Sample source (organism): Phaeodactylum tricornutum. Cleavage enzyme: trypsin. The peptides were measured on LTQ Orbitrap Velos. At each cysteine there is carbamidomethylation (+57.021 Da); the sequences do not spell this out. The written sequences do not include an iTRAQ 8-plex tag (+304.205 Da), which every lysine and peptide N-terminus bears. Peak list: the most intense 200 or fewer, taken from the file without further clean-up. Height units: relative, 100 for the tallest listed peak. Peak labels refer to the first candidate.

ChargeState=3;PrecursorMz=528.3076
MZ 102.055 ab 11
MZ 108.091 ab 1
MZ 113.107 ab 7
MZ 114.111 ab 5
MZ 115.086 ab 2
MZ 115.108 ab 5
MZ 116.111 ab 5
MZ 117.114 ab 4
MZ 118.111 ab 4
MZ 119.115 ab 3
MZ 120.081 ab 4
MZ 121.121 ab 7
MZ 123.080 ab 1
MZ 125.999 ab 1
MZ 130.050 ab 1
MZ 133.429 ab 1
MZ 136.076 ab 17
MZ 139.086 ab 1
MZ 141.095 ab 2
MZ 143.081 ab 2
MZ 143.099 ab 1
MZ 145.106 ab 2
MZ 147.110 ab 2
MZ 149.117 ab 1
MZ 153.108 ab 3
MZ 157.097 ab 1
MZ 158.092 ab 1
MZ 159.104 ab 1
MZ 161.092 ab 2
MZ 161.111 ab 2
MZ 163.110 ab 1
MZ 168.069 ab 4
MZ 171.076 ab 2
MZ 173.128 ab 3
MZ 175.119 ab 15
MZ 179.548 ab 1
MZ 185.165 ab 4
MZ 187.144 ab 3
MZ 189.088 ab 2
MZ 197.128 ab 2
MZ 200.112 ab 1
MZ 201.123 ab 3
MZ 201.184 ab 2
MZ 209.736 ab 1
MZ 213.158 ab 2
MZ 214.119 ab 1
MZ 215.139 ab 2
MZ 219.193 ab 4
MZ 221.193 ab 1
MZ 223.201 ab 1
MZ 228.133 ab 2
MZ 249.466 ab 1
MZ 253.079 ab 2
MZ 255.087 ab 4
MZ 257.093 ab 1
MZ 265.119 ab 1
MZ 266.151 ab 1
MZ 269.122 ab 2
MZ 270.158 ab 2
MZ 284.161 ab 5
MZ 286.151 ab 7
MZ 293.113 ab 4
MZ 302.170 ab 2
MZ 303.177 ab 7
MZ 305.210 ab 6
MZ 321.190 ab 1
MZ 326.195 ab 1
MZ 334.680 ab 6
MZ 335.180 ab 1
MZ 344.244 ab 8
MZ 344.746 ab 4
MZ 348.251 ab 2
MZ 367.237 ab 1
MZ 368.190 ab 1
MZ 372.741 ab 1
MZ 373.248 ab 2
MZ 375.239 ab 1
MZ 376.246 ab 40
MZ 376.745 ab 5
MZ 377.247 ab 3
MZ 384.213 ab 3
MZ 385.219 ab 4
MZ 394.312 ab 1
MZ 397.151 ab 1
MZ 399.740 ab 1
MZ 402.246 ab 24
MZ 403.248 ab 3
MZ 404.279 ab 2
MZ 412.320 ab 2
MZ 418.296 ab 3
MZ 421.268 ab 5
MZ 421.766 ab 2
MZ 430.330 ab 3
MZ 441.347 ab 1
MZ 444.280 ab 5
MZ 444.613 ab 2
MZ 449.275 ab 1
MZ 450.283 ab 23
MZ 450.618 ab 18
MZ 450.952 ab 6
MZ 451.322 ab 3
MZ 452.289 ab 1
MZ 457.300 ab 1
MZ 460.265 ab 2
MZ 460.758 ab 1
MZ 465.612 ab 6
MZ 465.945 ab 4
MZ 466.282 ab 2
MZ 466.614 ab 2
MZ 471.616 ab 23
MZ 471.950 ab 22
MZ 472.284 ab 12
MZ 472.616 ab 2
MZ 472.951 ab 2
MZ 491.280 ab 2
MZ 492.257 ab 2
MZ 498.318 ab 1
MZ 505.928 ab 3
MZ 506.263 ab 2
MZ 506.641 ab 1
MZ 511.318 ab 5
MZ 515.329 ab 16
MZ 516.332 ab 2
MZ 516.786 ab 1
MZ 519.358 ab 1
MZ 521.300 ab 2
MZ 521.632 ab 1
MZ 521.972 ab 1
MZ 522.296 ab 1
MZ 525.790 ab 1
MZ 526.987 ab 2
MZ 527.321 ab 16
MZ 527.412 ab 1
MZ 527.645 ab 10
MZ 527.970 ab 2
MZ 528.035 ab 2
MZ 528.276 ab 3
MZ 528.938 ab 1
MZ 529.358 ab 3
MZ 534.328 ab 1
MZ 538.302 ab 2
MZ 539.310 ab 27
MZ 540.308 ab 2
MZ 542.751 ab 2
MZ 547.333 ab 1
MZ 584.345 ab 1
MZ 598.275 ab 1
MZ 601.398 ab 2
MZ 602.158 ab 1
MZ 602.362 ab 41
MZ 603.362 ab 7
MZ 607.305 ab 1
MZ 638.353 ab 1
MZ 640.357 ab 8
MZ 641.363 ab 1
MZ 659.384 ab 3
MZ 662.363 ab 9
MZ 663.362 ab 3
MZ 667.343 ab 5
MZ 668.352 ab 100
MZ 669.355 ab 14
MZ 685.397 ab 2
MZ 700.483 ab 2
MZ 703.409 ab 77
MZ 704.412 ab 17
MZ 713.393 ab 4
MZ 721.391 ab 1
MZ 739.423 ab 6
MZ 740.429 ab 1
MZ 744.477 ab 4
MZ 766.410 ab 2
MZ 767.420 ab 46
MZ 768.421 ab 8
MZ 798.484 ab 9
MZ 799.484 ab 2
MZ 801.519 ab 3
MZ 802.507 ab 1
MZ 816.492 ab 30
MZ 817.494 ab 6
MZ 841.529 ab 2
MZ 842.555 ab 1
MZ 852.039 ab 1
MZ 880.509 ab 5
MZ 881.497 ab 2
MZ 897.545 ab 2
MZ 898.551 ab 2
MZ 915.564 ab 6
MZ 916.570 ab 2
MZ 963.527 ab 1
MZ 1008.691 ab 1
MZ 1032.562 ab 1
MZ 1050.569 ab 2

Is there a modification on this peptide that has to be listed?
No, there is none to report.

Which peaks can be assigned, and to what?
- y1 +R, 175.119
- y2 +Q, 303.177
- y3 +V, 402.246
- y4 +I, 515.329
- y5 +S, 602.362
- y6 +T, 703.409
- y7 +L, 816.492
- y8 +V, 915.564
- b1 +A, 376.246
- b2 +Y, 539.310
- b3 +E, 668.352
- b4 +V, 767.420
- b5 +L, 880.509
- y1-NH3, 158.092
- y2-NH3, 286.151
- y3-NH3, 385.219
- y5-H2O, 584.345
- y6-H2O, 685.397
- y7-H2O, 798.484
- y7-H2O++, 399.740
- y8-H2O, 897.545
- y8-H2O++, 449.275
- b2-H2O, 521.300
- b7-H2O, 1050.569
- a1, 348.251
- a2, 511.318
- a3, 640.357
- a4, 739.423
- internal TS-CO, 161.092
- internal TS-H2O, 171.076
- internal SI-CO, 173.128
- internal VL-CO, 185.165
- internal LT-CO, 187.144
- internal TS, 189.088
- internal LT-H2O, 197.128
- internal SI, 201.123
- internal VL, 213.158
- internal LT, 215.139
- internal VQ, 228.133
- internal YE-CO, 265.119
- internal LTS-H2O, 284.161
- internal YE, 293.113
- internal LTS, 302.170
- Imm-E, 102.055
- Imm-Y, 136.076
- intact tag, 305.210
- reporter, 113.107
- reporter, 114.111
- reporter, 115.108
- reporter, 116.111
- reporter, 117.114
- reporter, 118.111
- reporter, 119.115
- reporter, 121.121
- b1 isotope, 377.247
- y3 isotope, 403.248
- y4 isotope, 516.332
- y5 isotope, 603.362
- a3 isotope, 641.363
- b3 isotope, 669.355
- y6 isotope, 704.412
- a4 isotope, 740.429
- b4 isotope, 768.421
- y7-H2O isotope, 799.484
- y7 isotope, 817.494
- y8-H2O isotope, 898.551
- y8 isotope, 916.570

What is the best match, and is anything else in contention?
AYEVLTSIVQR
Confidence in the match: 99%
Other contenders: none close

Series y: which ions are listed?
y1, y2, y3, y4, y5, y6, y7 and y8.

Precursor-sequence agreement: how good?
Taking 528.3084 as the calculated m/z, the error equals -1.5 ppm.